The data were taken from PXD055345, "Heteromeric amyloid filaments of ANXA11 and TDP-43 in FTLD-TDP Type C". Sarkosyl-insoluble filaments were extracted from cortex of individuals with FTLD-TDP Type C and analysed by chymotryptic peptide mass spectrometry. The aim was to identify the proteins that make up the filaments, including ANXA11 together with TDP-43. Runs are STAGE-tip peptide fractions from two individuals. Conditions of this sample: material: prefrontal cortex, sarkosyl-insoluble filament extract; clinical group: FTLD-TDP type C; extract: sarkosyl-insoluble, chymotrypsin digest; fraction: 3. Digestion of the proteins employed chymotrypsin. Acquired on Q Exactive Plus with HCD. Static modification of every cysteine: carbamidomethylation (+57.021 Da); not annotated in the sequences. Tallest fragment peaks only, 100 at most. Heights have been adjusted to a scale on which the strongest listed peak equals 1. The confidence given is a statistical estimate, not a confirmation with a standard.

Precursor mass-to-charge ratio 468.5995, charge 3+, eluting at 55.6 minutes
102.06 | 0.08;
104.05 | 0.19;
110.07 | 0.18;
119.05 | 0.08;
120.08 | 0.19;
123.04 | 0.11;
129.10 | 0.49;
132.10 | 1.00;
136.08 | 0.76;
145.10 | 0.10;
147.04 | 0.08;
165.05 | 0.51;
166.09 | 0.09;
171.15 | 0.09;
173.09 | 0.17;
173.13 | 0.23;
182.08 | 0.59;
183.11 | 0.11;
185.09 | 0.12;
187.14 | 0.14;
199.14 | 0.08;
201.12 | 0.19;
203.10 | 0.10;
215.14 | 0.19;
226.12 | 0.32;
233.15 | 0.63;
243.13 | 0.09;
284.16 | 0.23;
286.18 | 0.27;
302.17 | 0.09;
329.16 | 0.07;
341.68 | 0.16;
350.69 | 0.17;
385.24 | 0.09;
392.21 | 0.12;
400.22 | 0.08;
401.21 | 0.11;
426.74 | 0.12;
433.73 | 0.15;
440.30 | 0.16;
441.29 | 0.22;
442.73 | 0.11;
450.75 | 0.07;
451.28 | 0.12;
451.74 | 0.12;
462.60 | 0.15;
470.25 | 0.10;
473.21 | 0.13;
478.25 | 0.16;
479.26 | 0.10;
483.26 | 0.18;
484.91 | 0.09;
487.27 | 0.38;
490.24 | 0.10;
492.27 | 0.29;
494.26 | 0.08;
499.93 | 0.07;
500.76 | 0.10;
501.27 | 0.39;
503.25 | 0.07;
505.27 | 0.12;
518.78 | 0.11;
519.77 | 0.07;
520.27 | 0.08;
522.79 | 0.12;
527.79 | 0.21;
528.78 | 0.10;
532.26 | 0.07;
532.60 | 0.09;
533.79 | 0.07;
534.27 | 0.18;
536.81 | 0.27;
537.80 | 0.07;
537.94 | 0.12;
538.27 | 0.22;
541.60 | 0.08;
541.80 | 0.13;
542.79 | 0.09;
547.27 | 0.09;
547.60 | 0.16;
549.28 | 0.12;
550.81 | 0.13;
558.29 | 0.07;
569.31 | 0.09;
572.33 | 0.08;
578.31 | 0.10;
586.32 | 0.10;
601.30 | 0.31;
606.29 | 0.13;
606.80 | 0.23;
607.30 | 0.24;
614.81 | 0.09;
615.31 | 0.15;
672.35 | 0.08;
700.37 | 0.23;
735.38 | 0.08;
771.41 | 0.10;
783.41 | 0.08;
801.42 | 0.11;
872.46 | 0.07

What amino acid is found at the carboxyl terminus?
Leucine or isoleucine [L/I].

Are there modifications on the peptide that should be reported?
No modifications to list.

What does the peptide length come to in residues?
Residue count: 14.

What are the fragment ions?
y1 +L = 132.10; y2 +T = 233.15; b3 +GRD = 329.16; b5 +SG = 473.21; b6 +K = 601.30; b7 +V = 700.37; b7(2+) = 350.69; b8 +T = 801.42; b8(2+) = 401.21; b9(2+) +T = 451.74; b10(2+) +V = 501.27; b11(2+) +V = 550.81; b12(2+) +A = 586.32; y2-18 = 215.14; y3-18 = 286.18; y4-18 = 385.24; b7-18(2+) = 341.68; b8-18 = 783.41; b8-18(2+) = 392.21; b9-18(2+) = 442.73; b10-18(2+) = 492.27; b11-18(2+) = 541.80; prec-18(3+) = 462.60; VTT-18 internal = 284.16; VTT internal = 302.17

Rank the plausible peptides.
GRDSGKVTTVVATL
How sure: near certain, 99%
Other contenders: none in contention

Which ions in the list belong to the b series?
b3, b5, b6, b7, b8, b9, b10, b11 and b12.

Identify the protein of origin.
Glycogen synthase kinase-3 alpha (GSK3A, P49840), residues 94 to 107.

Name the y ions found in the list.
y1 and y2.